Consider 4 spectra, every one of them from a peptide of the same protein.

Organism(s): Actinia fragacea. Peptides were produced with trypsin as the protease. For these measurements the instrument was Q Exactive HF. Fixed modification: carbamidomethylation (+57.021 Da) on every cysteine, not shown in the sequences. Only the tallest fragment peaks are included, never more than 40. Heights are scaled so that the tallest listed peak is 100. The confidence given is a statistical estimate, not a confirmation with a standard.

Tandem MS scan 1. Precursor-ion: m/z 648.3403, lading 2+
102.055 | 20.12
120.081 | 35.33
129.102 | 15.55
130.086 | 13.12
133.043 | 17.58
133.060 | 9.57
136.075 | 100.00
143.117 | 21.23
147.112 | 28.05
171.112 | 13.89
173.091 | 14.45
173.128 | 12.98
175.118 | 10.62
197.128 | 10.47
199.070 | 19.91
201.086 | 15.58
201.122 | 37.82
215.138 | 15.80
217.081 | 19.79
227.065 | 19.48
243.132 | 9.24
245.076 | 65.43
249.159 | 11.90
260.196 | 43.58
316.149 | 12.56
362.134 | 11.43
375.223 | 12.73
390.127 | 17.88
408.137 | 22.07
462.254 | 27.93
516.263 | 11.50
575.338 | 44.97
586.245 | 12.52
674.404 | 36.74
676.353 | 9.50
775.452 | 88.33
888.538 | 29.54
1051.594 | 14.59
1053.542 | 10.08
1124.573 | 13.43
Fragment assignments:
136.075 → Y immonium
775.452 → y7
245.076 → b2
575.338 → y5
260.196 → y2
201.122 → internal TV
674.404 → y6
888.538 → y8
147.112 → y1
462.254 → y4
408.137 → b3
102.055 → a1
217.081 → a2
227.065 → b2-H2O
390.127 → b3-H2O
215.138 → internal LT
129.102 → y1-H2O
1051.594 → y9
130.086 → y1-NH3
173.128 → internal TV-CO
375.223 → y3
316.149 → internal LSD
197.128 → internal LT-H2O
Rank 1: EDYLTVLSDLK (very high, 99%)

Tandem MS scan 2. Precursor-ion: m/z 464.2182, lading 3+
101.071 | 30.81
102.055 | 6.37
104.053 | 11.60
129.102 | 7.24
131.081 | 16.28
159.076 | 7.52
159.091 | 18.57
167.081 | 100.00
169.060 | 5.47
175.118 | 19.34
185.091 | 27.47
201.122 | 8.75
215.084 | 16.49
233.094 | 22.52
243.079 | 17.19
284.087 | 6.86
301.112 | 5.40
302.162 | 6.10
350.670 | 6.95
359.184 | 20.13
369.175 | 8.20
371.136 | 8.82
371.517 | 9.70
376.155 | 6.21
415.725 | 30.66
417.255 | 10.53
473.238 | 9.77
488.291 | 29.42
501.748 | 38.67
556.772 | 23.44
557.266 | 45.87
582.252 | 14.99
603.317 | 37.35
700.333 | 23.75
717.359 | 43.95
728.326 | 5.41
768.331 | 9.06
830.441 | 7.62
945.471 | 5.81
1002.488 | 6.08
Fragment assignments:
557.266 → y10-NH3(2+)
717.359 → y6
501.748 → y9(2+)
603.317 → y5
101.071 → Q immonium
415.725 → y7(2+)
488.291 → y4
700.333 → y6-NH3
556.772 → y10-H2O(2+)
233.094 → a2
359.184 → y6(2+)
175.118 → y1
243.079 → b2-H2O
104.053 → M immonium
417.255 → y3
473.238 → y8(2+)
371.136 → b3-H2O
830.441 → y7
350.670 → y6-NH3(2+)
102.055 → a1
302.162 → y5(2+)
1002.488 → y9
945.471 → y8
301.112 → internal QGD
Rank 1: EMQGDLNDANKR (very high, 99%)

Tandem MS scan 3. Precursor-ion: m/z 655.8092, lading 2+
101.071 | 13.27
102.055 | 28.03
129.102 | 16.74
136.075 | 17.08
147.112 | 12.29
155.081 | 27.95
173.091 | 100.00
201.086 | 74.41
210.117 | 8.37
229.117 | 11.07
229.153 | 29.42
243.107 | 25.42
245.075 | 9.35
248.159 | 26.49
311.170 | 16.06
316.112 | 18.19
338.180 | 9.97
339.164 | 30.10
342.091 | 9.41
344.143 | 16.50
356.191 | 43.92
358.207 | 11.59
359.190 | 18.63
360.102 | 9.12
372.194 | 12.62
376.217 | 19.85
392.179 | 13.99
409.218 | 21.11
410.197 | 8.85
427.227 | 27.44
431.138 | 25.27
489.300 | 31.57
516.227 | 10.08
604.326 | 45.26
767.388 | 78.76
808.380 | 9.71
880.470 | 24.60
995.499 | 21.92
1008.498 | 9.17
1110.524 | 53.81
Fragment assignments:
173.091 → a2
767.388 → y6
201.086 → b2
1110.524 → y9
604.326 → y5
489.300 → y4
102.055 → E immonium
248.159 → y2
431.138 → b4
880.470 → y7
995.499 → y8
376.217 → y3
359.190 → y3-NH3
316.112 → b3
136.075 → Y immonium
129.102 → y1-H2O
344.143 → internal DDL
392.179 → internal DLY
101.071 → Q immonium
147.112 → y1
358.207 → y3-H2O
229.117 → internal DL
342.091 → internal EDD-H2O
245.075 → internal ED
360.102 → internal EDD
Rank 1: AEDDLYDLQTK (very high, 99%)

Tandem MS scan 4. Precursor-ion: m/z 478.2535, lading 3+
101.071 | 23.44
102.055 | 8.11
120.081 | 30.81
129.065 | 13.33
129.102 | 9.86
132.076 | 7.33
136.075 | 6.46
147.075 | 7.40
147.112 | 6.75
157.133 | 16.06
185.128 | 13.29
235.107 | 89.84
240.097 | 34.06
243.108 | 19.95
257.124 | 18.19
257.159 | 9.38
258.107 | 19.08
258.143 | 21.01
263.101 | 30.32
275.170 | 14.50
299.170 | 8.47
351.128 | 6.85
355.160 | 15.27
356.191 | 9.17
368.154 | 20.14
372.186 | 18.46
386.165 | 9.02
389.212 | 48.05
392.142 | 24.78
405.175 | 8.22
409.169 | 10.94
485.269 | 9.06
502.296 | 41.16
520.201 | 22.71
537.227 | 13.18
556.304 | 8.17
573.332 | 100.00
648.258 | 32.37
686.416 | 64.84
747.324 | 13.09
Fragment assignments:
573.332 → y5
235.107 → a2
686.416 → y6
389.212 → y3
502.296 → y4
240.097 → internal EQ-H2O
648.258 → b5
120.081 → F immonium
263.101 → b2
392.142 → b3
101.071 → Q immonium
520.201 → b4
258.143 → y2-NH3
368.154 → internal EQQ-H2O
243.108 → internal NQ
258.107 → internal EQ
372.186 → y3-NH3
257.124 → internal QQ
157.133 → internal LA-CO
275.170 → y2
185.128 → internal LA
747.324 → b6
129.102 → y1-H2O
257.159 → y2-H2O
356.191 → internal QQV
485.269 → y4-NH3
386.165 → internal EQQ
299.170 → internal ALN
405.175 → internal FEQ
556.304 → y5-NH3
102.055 → E immonium
147.112 → y1
Rank 1: DFEQQVLALNQK (very high, 99%)

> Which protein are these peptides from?
Major antigen-like (LOC116302485, A0A6P8ILG1, Actinia tenebrosa).